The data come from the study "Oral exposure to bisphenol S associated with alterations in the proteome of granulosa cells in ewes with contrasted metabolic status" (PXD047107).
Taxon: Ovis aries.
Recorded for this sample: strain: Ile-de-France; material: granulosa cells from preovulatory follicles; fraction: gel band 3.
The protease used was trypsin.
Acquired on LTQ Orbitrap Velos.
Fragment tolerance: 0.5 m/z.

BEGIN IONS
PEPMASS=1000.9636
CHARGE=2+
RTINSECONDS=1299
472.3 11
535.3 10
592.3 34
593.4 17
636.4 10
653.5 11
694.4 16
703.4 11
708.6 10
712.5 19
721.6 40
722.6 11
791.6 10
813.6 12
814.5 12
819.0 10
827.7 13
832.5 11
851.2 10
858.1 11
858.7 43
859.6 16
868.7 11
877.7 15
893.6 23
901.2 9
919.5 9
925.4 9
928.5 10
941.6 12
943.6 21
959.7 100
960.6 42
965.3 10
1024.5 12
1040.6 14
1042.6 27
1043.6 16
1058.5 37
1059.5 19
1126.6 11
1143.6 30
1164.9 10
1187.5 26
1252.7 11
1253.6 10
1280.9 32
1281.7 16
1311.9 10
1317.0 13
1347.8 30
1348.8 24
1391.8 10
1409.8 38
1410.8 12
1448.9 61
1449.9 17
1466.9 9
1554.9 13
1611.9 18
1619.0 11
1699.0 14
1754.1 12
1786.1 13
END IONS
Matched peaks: 959.7 y9, 1448.9 y13, 858.7 y8, 960.6 y9+i, 721.6 y7, 1409.8 b12, 1058.5 y10, 592.3 y6, 1280.9 b11, 1347.8 y12, 1143.6 b10, 1042.6 b9, 1348.8 y12+i, 893.6 y16^2, 943.6 b8, 1059.5 y10+i, 1611.9 y14, 593.4 y6+i, 1449.9 y13+i, 1043.6 b9+i, 859.6 y8+i, 877.7 b16^2, 1699.0 y15, 1786.1 y16, 814.5 b7, 1024.5 b9-H2O, 1410.8 b12+i, 1754.1 b16, 722.6 y7+i, 1126.6 b10-NH3, 636.4 b6-H2O, 1391.8 b12-H2O, 1466.9 b13
Top candidate: SKSSYTC[Carbamidomethyl]EVTHEGSTVTK
Certainty: 99%
Modified residues: carbamidomethylation on C7; Molecular formula: C82H133N23O33S; Monoisotopic mass: 1999.9157 Da; Intensity explained: 69%; Backbone bonds with an ion: 13 of 17; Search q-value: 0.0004; Precursor neutral mass: 1999.913 Da; Residues whose order the peaks leave open: S1-K2, S14-V16, T17-K18